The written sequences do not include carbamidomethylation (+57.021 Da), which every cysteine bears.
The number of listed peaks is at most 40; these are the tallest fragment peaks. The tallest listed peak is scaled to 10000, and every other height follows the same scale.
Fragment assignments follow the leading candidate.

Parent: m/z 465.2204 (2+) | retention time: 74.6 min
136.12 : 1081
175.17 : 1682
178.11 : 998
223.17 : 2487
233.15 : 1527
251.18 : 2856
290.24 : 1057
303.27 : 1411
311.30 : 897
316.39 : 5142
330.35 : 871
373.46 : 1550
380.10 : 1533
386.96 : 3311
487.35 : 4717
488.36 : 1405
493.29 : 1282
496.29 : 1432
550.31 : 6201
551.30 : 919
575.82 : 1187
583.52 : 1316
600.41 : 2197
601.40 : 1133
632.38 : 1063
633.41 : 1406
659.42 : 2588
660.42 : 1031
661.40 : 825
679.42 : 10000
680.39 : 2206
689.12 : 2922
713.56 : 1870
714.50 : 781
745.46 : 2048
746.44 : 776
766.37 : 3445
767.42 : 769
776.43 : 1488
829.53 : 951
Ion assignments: {"175.17": "y1", "290.24": "y2", "550.31": "y4", "679.42": "y5", "766.37": "y6", "251.18": "b2", "380.10": "b3", "493.29": "b4", "233.15": "b2-H2O", "223.17": "a2", "551.30": "y4+i", "680.39": "y5+i", "767.42": "y6+i"}
Putative peptide: YSELFDR
Probability correct: 99%
Modifications: none
Calculated monoisotopic mass: 928.4290 Da
Error: -3.0 ppm
Bond coverage: 6 of 6
Measured neutral mass: 928.426 Da
Residues the ladder does not order: none

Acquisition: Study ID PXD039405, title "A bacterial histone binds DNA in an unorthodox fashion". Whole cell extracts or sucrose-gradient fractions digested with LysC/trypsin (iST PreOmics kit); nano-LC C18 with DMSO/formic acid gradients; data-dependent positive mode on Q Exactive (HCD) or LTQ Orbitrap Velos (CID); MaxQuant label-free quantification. Experimental condition: organism: Bdellovibrio bacteriovorus; material: cells; extract: sucrose gradient top fraction (soluble cytosolic proteins); method: LTQ Orbitrap Velos, CID, 120 min stepped gradient. The digestion used trypsin. Which fragmentation method? CID. Fragment m/z values are accurate only to about 0.5.